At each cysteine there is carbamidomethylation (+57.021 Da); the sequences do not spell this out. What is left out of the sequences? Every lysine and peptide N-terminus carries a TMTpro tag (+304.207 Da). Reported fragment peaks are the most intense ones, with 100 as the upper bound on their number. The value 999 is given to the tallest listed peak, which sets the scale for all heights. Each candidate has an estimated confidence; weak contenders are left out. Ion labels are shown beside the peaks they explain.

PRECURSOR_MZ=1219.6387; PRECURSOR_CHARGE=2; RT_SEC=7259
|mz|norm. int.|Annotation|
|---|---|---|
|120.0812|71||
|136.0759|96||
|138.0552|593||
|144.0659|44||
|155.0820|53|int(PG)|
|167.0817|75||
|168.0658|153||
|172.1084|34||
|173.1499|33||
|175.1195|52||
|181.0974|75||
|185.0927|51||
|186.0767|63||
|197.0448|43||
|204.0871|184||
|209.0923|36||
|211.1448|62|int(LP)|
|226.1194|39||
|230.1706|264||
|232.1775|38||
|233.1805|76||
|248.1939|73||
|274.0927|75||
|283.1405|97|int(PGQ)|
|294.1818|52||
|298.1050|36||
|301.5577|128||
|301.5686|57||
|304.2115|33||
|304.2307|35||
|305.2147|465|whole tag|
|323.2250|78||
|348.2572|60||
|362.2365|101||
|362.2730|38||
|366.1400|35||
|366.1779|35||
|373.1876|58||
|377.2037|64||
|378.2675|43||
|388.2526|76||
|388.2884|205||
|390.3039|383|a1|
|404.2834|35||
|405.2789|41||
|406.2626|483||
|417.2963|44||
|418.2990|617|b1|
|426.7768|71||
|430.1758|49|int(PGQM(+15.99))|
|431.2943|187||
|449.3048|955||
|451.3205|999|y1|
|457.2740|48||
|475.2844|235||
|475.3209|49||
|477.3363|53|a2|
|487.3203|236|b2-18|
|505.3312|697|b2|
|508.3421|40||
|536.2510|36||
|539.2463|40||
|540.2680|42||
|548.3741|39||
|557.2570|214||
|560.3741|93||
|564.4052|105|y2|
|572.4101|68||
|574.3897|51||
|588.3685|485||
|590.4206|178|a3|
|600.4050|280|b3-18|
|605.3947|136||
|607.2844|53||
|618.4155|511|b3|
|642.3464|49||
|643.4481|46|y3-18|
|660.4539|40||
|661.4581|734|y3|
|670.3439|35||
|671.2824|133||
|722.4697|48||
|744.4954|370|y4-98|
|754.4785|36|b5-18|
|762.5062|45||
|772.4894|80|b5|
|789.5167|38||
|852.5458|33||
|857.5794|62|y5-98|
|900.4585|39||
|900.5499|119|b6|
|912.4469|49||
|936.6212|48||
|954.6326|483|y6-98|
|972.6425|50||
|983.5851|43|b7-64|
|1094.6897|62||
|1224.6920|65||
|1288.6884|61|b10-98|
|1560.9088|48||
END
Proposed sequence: ISLPGQM(+15.99)TGT(+79.97)PIT(+79.97)PLK
Reliability: medium, 65%
Other contenders: ISLPGQM(+15.99)T(+79.97)GTPIT(+79.97)PLK - very low, 35%
The peaks do not settle the modification site.
Neutral mass: 2437.263 Da

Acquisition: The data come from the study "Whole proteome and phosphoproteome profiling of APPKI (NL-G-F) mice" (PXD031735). Taxonomy: Mus musculus. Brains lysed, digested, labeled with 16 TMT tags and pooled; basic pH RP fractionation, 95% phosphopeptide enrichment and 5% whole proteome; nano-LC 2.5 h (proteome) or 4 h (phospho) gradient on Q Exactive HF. Conditions of this sample: material: brain. Digestion enzyme: trypsin. Fragmentation by HCD; spectra measured on Q Exactive HF.